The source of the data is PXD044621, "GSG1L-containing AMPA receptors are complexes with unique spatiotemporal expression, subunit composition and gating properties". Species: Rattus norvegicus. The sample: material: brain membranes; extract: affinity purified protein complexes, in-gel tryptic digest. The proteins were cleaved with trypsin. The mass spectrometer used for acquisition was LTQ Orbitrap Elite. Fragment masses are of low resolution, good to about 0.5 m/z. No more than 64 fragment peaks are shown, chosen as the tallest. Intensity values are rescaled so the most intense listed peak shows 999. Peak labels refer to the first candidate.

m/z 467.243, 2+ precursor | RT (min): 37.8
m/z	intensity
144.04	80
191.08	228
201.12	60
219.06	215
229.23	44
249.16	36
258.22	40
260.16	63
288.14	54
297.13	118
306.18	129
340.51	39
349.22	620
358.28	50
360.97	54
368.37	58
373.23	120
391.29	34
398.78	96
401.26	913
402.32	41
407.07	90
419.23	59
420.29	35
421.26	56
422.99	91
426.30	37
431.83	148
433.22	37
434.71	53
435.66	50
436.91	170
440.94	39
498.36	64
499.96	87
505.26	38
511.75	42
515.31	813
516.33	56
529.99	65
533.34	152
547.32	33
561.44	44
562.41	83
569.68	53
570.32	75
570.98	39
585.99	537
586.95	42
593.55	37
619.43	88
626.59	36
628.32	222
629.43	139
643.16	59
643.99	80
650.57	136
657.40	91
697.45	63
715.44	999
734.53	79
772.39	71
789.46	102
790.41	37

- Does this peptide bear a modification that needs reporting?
  No, none to report.

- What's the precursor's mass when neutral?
  932.471 Da, from (m/z − 1.00728) × 2.

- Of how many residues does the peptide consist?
  8 residues.

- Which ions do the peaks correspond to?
  401.26 y3 +PER, 515.31 y4 +N, 628.32 y5 +L, 715.44 y6 +S, 431.83 y7^2 +F, 219.06 b2 +AF, 306.18 b3 +S, 419.23 b4 +L, 533.34 b5 +N, 498.36 y4-NH3, 697.45 y6-H2O, 349.22 y6-H2O^2, 422.99 y7-H2O^2, 201.12 b2-H2O, 288.14 b3-H2O, 191.08 a2, 391.29 a4, 402.32 y3 isotope

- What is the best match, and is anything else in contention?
  AFSLNPER [0.99]